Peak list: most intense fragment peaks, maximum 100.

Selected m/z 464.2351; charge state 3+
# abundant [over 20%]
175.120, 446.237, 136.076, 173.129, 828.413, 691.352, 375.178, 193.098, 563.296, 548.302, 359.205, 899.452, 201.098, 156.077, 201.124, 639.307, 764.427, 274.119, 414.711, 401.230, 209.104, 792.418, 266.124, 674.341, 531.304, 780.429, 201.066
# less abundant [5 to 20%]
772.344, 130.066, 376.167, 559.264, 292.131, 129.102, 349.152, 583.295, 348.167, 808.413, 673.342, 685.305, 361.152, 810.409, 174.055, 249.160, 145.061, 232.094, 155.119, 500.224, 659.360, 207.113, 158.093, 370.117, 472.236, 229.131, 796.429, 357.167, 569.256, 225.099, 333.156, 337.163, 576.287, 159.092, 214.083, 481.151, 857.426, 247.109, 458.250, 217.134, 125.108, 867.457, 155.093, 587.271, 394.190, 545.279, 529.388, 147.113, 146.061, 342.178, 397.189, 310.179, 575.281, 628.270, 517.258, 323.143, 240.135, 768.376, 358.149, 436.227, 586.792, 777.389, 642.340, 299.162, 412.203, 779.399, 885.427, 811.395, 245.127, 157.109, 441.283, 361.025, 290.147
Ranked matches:
- LSGSFAHQGLW[Dioxidation]R (confidence 90%)
Modifications: dioxidation on W11; Share of listed intensity explained: 38%; Backbone bonds with an ion: 7 of 11; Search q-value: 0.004; Organism: Homo sapiens; Measured neutral mass: 1389.683 Da
Peak annotations: 175.120 [y1], 563.296 [y4], 691.352 [y5], 899.452 [y7], 639.307 [y11^2], 201.124 [b2], 828.413 [b8], 414.711 [b8^2], 885.427 [b9], 157.109 [y1-18], 158.093 [y1-17], 375.178 [y2-18], 376.167 [y2-17], 245.127 [y3-17^2], 811.395 [y6-17], 586.792 [y10-18^2], 587.271 [y10-17^2], 240.135 [b3-18], 545.279 [b6-18], 173.129 [a2], 857.426 [a9], 214.083 [SGS-18 internal], 232.094 [SGS internal], 274.119 [GSF-18 internal], 292.131 [GSF internal], 337.163 [AHQ internal], 159.092 [W immonium]

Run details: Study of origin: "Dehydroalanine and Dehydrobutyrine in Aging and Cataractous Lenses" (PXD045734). Sample organism: Homo sapiens. Sample details: material: lens fiber cells; extract: urea-insoluble fraction. For digestion, trypsin was used. The instrument was Q Exactive, and the fragmentation method was HCD.